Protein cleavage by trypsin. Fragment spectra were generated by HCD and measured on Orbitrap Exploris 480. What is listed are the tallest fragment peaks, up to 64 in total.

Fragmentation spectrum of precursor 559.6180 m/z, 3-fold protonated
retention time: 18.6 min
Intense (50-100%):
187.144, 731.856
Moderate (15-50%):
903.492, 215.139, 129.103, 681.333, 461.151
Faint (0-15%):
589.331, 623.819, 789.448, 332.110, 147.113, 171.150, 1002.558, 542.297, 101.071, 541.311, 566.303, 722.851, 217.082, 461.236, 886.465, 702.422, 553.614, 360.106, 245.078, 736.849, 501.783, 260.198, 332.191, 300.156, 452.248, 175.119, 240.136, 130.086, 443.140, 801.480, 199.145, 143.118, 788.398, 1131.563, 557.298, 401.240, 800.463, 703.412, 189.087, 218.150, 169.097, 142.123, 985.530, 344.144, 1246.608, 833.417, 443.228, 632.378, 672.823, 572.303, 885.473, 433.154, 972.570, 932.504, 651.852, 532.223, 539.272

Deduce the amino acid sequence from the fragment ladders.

The precursor, m/z 559.6180 with charge state 3+, has neutral mass 1675.832 Da.

y ions, from the C-terminus, starting at water plus a proton (19.018):
y1 147.113: +128.095 = K
y2 218.150: +71.037 = A
y3 332.191: +114.041 = N
y4 461.236: +129.045 = E
y5 589.331: +128.095 = K
y6 702.422: +113.091 = L/I
y7 789.448: +87.026 = S
y8 903.492: +114.044 = N
y9 1002.558: +99.066 = V
MH+ minus the last y ion: 674.28 = an unresolved gap

Result: <gap 674.28>VNSLKENAK, incomplete where a mass is shown. I and L are not distinguished.

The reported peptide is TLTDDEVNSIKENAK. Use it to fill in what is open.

674.28: TLTDDE, 674.276 by calculation
The whole peptide comes to 1675.826 Da, against 1675.832 measured.

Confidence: almost certain, 99%
Fragment assignments: y1 +K = 147.113; y2 +A = 218.150; y3 +N = 332.191; y4 +E = 461.236; y5 +K = 589.331; y6 +I = 702.422; y7 +S = 789.448; y8 +N = 903.492; y8²⁺ = 452.248; y9 +V = 1002.558; y9²⁺ = 501.783; y10²⁺ +E = 566.303; y11²⁺ +D = 623.819; y12²⁺ +D = 681.333; y13²⁺ +T = 731.856; y14²⁺ +L = 788.398; b2 +TL = 215.139; y1-H2O = 129.103; y1-NH3 = 130.086; y4-H2O = 443.228; y5-NH3 = 572.303; y8-H2O = 885.473; y8-NH3 = 886.465; y9-NH3 = 985.530; y10-H2O²⁺ = 557.298; y12-NH3²⁺ = 672.823; y13-H2O²⁺ = 722.851; a2 = 187.144; parent-H2O³⁺ = 553.614; internal TD-CO = 189.087; internal TD = 217.082; internal DE = 245.078; internal TDD = 332.110; internal DEV = 344.144; internal DDE = 360.106; internal TDDE = 461.151